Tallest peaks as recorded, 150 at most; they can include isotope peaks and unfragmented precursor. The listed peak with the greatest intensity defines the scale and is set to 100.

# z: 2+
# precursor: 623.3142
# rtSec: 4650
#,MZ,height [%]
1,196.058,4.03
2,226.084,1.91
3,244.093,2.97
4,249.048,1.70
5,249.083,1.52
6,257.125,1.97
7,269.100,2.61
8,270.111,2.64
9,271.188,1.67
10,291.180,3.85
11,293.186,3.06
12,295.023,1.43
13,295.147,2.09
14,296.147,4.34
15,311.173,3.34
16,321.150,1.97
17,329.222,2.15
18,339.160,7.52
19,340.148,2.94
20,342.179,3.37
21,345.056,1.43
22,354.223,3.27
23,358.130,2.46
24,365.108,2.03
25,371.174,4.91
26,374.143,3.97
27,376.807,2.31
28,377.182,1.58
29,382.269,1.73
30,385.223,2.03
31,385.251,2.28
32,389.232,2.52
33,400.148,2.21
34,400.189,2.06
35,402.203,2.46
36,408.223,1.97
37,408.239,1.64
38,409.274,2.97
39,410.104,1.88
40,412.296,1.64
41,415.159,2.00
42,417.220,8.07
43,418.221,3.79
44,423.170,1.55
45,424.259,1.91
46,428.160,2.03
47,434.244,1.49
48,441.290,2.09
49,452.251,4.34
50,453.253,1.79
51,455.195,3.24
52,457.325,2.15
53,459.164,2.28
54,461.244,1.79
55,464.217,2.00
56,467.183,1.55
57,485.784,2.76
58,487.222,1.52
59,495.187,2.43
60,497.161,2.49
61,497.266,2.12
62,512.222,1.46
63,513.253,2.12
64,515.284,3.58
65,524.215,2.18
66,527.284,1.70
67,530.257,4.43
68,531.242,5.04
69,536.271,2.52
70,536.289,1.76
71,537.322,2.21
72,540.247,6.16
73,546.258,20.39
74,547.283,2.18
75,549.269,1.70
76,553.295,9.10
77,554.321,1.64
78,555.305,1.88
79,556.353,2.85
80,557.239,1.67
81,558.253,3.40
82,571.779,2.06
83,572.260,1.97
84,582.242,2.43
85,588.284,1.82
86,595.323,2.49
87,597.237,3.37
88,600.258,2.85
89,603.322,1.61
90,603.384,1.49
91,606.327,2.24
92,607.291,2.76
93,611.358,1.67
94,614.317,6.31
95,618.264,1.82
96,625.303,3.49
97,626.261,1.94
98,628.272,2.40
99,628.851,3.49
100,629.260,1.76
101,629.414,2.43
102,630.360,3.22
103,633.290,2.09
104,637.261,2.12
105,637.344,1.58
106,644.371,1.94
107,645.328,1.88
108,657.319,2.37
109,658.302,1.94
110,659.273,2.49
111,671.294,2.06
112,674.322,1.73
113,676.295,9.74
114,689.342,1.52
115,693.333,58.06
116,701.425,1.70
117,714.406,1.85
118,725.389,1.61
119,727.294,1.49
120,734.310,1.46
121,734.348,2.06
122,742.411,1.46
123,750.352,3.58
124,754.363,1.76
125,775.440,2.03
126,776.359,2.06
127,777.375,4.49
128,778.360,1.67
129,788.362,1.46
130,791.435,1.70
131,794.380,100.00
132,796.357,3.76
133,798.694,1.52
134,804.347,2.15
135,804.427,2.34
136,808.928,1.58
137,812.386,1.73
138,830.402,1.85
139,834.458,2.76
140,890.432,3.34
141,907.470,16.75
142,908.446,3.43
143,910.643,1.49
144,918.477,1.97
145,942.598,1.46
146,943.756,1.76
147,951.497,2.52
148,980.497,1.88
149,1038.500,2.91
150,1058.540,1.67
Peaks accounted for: 417.22 [y3 +NQR], 546.26 [y4 +E], 693.33 [y5 +F], 794.38 [y6 +T], 907.47 [y7 +L], 226.08 [b2 +[-17.0265]-QN], 339.16 [b3 +L], 452.25 [b4 +L], 553.30 [b5 +T], 400.19 [y3-NH3], 676.30 [y5-NH3], 776.36 [y6-H2O], 890.43 [y7-NH3], 321.15 [b3-H2O], 434.24 [b4-H2O], 536.27 [b5-NH3], 812.39 [b7-NH3], 311.17 [a3], 424.26 [a4], 614.32 [precursor-H2O²⁺], 244.09 [EN internal], 418.22 [y3 M+1], 453.25 [b4 M+1]
Top candidate: [-17.0265]-QNLLTFENQR, very high, 99%
PTMs: cyclisation to pyroglutamate on the N-terminus; Formula: C54H84N16O18; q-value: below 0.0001; From protein: Phosphatidate cytidylyltransferase, mitochondrial (tam41, O74339); Protein positions: 41-50; Protein's organism: Schizosaccharomyces pombe

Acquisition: Sample organism: Schizosaccharomyces pombe 927. Conditions of this sample: material: mitochondria; extract: anti-cMyc immunoprecipitate. The enzyme used for digestion was trypsin. Which instrument? timsTOF Pro.